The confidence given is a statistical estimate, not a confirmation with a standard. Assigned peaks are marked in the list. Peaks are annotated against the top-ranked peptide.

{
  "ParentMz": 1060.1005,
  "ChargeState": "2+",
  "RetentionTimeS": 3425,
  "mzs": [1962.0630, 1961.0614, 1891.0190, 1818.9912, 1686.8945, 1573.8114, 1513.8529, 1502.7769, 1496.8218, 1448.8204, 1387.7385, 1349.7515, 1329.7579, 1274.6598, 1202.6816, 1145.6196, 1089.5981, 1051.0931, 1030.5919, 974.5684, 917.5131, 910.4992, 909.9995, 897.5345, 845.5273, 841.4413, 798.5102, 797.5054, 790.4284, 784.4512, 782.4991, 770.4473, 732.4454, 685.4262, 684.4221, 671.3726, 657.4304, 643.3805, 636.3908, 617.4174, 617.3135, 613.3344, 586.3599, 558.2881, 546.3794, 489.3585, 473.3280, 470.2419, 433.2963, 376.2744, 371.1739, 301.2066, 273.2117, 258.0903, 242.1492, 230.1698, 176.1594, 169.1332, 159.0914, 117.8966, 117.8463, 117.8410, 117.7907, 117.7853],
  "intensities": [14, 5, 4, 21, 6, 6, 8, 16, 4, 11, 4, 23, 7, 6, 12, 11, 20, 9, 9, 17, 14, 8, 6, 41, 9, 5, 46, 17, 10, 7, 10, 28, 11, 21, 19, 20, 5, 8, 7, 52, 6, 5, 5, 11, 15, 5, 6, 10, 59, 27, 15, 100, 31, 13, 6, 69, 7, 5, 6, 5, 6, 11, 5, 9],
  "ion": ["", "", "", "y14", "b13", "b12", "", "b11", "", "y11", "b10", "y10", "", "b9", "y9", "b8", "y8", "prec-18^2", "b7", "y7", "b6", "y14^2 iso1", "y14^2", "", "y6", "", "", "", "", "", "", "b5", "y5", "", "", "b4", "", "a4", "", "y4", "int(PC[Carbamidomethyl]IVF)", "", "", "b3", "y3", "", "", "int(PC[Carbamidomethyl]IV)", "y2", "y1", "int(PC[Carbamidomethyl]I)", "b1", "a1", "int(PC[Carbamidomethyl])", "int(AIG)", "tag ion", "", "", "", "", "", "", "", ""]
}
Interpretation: [TMT6plex]-APC[Carbamidomethyl]IVFIDELDAIGK[TMT6plex]
Probability: 0.99
Mods: a TMT 6/10/11-plex tag on the N-terminus, carbamidomethylation on C3 and a TMT 6/10/11-plex tag on K15; Elemental formula: C91[13C]8H161N19[15N]2O27S; Precursor mass error: +3.0 ppm; Bonds covered: 13 of 14; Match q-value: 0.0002; Species: Oceanidesulfovibrio marinus; Observed mass: 2118.186 Da; Residues whose order the peaks leave open: P2-C3

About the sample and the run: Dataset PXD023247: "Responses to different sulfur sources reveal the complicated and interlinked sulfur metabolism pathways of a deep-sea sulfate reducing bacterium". Material from Oceanidesulfovibrio marinus was analysed. The sample: run type: fraction series; strain: CS1; material: cells. Cleaved with trypsin. The mass spectrometer used was Q Exactive Plus, with HCD as the fragmentation method.